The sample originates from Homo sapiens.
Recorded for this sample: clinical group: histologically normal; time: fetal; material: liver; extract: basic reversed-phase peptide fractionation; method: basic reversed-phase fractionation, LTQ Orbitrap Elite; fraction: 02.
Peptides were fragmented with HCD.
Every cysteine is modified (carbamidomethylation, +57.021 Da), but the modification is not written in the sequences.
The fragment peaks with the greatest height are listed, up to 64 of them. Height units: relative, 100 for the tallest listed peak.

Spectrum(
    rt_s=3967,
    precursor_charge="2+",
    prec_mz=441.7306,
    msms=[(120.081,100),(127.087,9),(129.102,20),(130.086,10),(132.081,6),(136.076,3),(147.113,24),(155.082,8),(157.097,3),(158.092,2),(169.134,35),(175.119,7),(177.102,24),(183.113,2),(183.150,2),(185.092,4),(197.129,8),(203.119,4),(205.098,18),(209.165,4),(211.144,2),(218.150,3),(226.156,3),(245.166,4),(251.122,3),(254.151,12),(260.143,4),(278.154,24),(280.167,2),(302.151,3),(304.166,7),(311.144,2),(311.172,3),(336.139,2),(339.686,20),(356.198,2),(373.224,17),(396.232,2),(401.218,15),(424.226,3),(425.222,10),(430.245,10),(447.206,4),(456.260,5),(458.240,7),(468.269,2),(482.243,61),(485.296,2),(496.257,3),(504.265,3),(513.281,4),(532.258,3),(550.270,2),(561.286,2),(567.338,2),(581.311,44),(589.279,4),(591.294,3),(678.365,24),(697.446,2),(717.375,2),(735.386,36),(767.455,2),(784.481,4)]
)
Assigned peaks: 147.113 -> y1+; 278.154 -> y2+; 425.222 -> y3+; 482.243 -> y4+; 581.311 -> y5+; 678.365 -> y6+; 339.686 -> y6++; 735.386 -> y7+; 205.098 -> b2+; 302.151 -> b3+; 401.218 -> b4+; 458.240 -> b5+; 129.102 -> y1-H2O+; 130.086 -> y1-NH3+; 260.143 -> y2-H2O+; 177.102 -> a2+; 373.224 -> a4+; 430.245 -> a5+; 127.087 -> internal-GP-CO; 155.082 -> internal-GP; 157.097 -> internal-VG; 169.134 -> internal-PV-CO; 197.129 -> internal-PV; 254.151 -> internal-GPV; 304.166 -> internal-VGF; 311.172 -> internal-GPVG; 336.139 -> internal-GFM; 532.258 -> internal-PVGFM; 120.081 -> immonium F
Rank 1: FGPVGFMK
Reliability: 99%
Close rivals: n/a
Elemental formula: C43H63N9O9S
Calculated mass: 881.4469 Da
Precursor mass error: -0.3 ppm
Bonds covered: 7 of 7